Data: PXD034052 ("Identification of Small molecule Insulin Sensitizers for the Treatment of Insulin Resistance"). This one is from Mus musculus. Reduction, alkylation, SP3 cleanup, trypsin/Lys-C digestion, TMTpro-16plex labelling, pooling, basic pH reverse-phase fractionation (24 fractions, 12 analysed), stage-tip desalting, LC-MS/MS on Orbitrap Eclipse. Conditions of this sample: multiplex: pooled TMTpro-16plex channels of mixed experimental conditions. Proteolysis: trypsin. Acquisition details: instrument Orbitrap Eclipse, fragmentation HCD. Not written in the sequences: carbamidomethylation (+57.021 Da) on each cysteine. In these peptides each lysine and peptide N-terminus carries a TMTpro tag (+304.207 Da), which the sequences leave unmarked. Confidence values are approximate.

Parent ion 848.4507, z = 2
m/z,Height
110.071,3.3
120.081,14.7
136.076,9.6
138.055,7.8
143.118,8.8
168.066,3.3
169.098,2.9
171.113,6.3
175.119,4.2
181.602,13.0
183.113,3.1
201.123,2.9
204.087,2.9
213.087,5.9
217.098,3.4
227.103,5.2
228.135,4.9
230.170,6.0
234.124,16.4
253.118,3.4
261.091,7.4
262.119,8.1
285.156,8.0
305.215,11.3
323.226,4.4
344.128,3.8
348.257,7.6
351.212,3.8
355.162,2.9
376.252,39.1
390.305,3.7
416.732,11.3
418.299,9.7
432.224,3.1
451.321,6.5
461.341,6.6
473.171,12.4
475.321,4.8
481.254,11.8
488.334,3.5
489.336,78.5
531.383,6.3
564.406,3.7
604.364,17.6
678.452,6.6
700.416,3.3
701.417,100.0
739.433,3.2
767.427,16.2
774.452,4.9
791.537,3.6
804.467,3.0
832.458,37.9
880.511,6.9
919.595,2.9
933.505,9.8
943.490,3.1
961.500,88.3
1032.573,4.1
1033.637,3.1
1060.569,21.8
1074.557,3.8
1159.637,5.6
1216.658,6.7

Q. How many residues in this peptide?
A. A total of 13 residues.

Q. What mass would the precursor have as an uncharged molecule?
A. Neutral mass: 1694.887 Da; formula: (m/z − 1.00728) × 2.

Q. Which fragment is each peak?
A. 253.118 y2+ | 376.252 b1+ | 489.336 b2+ | 701.417 b4+ | 832.458 b5+ | 961.500 b6+ | 1060.569 b7+ | 1159.637 b8+ | 1216.658 b9+ | 943.490 b6-H2O+ | 348.257 a1+ | 461.341 a2+ | 804.467 a5+ | 933.505 a6+ | 1032.573 a7+ | 143.118 int. GL-CO | 171.113 int. GL | 213.087 int. PD | 228.135 int. LN | 234.124 int. NF-CO | 261.091 int. ME | 262.119 int. NF | 285.156 int. GLN | 344.128 int. PDM | 432.224 int. GLNF | 473.171 int. PDME | 120.081 imm F | 305.215 whole tag

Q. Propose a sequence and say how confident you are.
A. ALPDMEVVGLNFS
ID confidence: very strong, 99%
Also possible: n/a

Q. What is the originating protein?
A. Cytoplasmic dynein 1 heavy chain 1 (Dync1h1, Q9JHU4), residues 2609 to 2621.

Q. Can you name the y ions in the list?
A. y2.